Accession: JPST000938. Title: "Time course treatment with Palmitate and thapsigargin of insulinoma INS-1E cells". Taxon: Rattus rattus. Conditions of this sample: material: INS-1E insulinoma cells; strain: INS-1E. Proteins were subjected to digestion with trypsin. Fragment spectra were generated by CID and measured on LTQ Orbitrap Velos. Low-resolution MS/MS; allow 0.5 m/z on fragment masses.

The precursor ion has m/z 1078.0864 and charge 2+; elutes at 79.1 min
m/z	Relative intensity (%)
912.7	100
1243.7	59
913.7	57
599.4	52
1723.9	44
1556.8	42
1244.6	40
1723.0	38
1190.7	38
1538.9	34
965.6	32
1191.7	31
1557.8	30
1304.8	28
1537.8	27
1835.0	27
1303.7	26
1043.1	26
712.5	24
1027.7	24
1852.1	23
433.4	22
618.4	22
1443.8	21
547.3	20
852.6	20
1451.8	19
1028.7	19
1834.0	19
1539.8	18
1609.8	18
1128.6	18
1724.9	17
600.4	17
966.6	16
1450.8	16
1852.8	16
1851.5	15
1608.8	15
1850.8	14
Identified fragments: 599.4 (y5); 712.5 (y6); 912.7 (y8); 1027.7 (y9); 1190.7 (y10); 1303.7 (y11); 1450.8 (y12); 1537.8 (y13); 1608.8 (y14); 1723.0 (y15); 433.4 (b1); 547.3 (b2); 618.4 (b3); 852.6 (b5); 965.6 (b6); 1128.6 (b7); 1243.7 (b8); 1443.8 (b10); 1556.8 (b11); 1852.1 (b14); 1538.9 (b11-H2O); 1834.0 (b14-H2O); 1835.0 (b14-NH3); 913.7 (y8 iso1); 966.6 (b6 iso1); 1028.7 (y9 iso1); 1191.7 (y10 iso1); 1244.6 (b8 iso1); 1539.8 (b11-H2O iso1); 1557.8 (b11 iso1); 1609.8 (y14 iso1); 1723.9 (y15 iso1)
Peptide call: [+304.2054]-QNASFLYDTVLPVVER
Confidence: firm, 99%
PTMs: an iTRAQ 8-plex tag on the N-terminus; Calculated monoisotopic mass: 2154.1628 Da; Cleavages seen: 11 of 15; From protein: Exocyst complex component 8 (Exoc8, O54924); Residues: 667-682; Neutral mass: 2154.158 Da; Order taken from the database: T9-V10, P12-V14, E15-R16